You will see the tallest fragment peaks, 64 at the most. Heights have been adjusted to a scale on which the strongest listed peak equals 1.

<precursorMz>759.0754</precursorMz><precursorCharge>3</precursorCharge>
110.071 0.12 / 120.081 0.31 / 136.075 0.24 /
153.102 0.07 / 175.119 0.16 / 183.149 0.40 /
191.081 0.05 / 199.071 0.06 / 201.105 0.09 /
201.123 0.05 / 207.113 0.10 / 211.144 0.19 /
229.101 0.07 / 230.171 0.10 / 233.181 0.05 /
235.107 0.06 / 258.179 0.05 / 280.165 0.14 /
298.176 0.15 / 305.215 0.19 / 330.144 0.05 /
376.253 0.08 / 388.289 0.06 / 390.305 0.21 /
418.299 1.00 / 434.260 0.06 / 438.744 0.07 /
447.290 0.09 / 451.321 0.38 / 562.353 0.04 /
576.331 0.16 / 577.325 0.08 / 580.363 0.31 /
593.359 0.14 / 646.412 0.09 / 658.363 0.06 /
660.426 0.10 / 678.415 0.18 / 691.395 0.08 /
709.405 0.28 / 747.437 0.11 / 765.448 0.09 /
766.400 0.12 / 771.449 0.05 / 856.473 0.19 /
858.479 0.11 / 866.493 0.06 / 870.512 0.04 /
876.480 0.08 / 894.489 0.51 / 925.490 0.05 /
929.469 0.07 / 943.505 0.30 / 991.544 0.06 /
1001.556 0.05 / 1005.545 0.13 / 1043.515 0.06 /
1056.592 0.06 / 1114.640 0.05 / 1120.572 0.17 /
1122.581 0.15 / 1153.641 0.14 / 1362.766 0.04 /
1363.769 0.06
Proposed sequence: (+304.21)-IPYSEPMPLSFEEK(+304.21) [0.99]
PTMs: a TMTpro tag on the N-terminus and a TMTpro tag on K14 | Molecular formula: C93[13C]14H165N17[15N]4O30S | Calculated monoisotopic mass: 2274.2103 Da | Precursor error: -2.6 ppm | Matched intensity: 72% | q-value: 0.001
Explained peaks:
y1+	451.32
y2+	580.36
y3+	709.41
y4+	856.47
y5+	943.51
y6+	1056.59
y7+	1153.64
y7++	577.33
y13++	929.47
b1+	418.30
b3+	678.42
b4+	765.45
b5+	894.49
b6+	991.54
b7+	1122.58
y2-H2O+	562.35
y3-H2O+	691.40
y5-H2O+	925.49
b4-H2O+	747.44
b5-H2O+	876.48
a1+	390.31
a5+	866.49
PL-CO internal	183.15
PM-CO internal	201.11
LS internal	201.12
SF-CO internal	207.11
PL internal	211.14
PM internal	229.10
SF internal	235.11
PLS-H2O internal	280.17
PLS internal	298.18
immonium F	120.08
immonium Y	136.08
whole tag	305.22

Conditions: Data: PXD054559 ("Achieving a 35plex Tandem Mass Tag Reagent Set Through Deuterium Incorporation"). Taxon: Homo sapiens. Sample details: material: cells. For digestion, trypsin was used. Fragmentation | HCD.